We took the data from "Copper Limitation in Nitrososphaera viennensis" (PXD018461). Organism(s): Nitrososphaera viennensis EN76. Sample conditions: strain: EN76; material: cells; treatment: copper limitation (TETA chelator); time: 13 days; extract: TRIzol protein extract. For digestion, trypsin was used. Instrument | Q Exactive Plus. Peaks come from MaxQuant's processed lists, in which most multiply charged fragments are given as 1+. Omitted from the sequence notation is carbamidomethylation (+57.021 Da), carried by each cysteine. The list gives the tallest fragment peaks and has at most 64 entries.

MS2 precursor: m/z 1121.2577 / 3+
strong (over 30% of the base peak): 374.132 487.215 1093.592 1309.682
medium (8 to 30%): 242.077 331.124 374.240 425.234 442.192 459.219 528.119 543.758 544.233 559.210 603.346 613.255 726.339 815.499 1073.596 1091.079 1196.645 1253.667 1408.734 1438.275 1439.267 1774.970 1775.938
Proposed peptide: (carb)-SENIGSIIIMDKDKPVGLVTDYDIVTQGVAK
ID confidence: weak
Peak identities: 242.077 = b2-H2O | 374.132 = b3 | 374.240 = y4 | 459.219 = a4 | 487.215 = b4 | 544.233 = b5 | 603.346 = y6 | 613.255 = b6-H2O | 726.339 = b7-H2O | 815.499 = y8 | 1073.596 = y20(2+) | 1093.592 = y10 | 1408.734 = y13 | 1438.275 = y27(2+) | 1774.970 = y17